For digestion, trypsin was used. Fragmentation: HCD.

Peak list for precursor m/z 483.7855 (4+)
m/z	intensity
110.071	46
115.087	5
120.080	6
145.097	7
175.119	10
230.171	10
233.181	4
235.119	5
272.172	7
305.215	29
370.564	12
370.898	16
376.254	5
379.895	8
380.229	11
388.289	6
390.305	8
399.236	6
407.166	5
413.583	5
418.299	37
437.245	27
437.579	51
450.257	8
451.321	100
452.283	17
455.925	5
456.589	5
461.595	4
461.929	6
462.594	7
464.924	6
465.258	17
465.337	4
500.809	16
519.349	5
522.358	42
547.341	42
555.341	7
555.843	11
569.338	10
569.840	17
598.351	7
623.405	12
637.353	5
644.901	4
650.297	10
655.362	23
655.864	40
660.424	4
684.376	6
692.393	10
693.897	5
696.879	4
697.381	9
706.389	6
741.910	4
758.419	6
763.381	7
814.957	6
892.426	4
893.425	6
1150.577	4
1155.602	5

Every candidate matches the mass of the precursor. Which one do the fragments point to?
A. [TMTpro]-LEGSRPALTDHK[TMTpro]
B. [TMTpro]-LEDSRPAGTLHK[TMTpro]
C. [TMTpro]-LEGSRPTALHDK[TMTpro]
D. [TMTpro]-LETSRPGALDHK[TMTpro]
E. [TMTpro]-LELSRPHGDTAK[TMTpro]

Option E. Ion types: b and y; matched: 4 for A, 4 for B, 4 for C, 4 for D and 12 for E.

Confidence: 0.99
Peak identities: 110.071 is Imm-H, 235.119 is int. PH, 305.215 is whole tag, 379.895 is b7(3+), 380.229 is b7(3+) isotope, 390.305 is a1, 407.166 is int. PHGD, 418.299 is b1, 437.245 is b9(3+), 451.321 is y1, 452.283 is b5(2+), 500.809 is b6(2+), 519.349 is a2, 522.358 is y2, 547.341 is b2, 569.338 is b7(2+), 623.405 is y3, 655.362 is b9(2+), 660.424 is b3, 696.879 is b10-H2O(2+)